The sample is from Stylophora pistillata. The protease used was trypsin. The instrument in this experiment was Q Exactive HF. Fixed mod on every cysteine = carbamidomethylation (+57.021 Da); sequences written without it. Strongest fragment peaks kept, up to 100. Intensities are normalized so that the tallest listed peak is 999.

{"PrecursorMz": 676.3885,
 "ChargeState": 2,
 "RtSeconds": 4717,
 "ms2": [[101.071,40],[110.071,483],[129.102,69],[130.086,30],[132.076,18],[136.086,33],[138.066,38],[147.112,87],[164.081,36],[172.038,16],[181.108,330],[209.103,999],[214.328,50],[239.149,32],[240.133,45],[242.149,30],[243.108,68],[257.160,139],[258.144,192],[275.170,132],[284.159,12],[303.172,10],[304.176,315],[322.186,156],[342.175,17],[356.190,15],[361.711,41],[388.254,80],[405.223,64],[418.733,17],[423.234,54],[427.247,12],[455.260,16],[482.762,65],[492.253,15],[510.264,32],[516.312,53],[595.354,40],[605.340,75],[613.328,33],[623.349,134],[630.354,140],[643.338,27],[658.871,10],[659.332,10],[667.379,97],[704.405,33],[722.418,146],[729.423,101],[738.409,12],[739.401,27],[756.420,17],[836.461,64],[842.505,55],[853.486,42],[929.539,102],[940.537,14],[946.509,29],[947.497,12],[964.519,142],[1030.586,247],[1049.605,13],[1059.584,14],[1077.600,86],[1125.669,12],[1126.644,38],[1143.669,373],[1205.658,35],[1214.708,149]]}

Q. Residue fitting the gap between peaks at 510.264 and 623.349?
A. gap=113.085; residue=leucine or isoleucine (L/I); residue mass=113.084

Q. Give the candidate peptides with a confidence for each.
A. HALTSLVNQIQK 99%

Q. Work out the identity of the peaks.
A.
* 101.071 = imm. Q
* 110.071 = imm. H
* 129.102 = y1-H2O
* 130.086 = y1-NH3
* 147.112 = y1
* 181.108 = a2
* 209.103 = b2
* 242.149 = internal-QI
* 243.108 = internal-NQ
* 257.160 = y2-H2O
* 258.144 = y2-NH3
* 275.170 = y2
* 303.172 = b6-H2O++
* 304.176 = b3-H2O
* 322.186 = b3
* 342.175 = internal-VNQ
* 356.190 = internal-NQI
* 361.711 = b7++
* 388.254 = y3
* 405.223 = b4-H2O
* 418.733 = b8++
* 423.234 = b4
* 455.260 = internal-LVNQ
* 482.762 = b9++
* 492.253 = b5-H2O
* 510.264 = b5
* 516.312 = y4
* 595.354 = a6
* 605.340 = b6-H2O
* 613.328 = y5-NH3
* 623.349 = b6
* 630.354 = y5
* 667.379 = precursor-H2O++
* 704.405 = b7-H2O
* 722.418 = b7
* 729.423 = y6
* 836.461 = b8
* 842.505 = y7
* 929.539 = y8
* 946.509 = b9-H2O
* 947.497 = b9-NH3
* 964.519 = b9
* 1030.586 = y9
* 1049.605 = a10
* 1059.584 = b10-H2O
* 1077.600 = b10
* 1126.644 = y10-NH3
* 1143.669 = y10
* 1205.658 = b11
* 1214.708 = y11

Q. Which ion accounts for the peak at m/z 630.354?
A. The signal at m/z 630.354 is annotated y5: the last 5 residues (NQIQK), charge 1+.

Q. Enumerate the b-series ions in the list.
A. b2, b3, b4, b5, b6, b7, b8, b9, b10 and b11.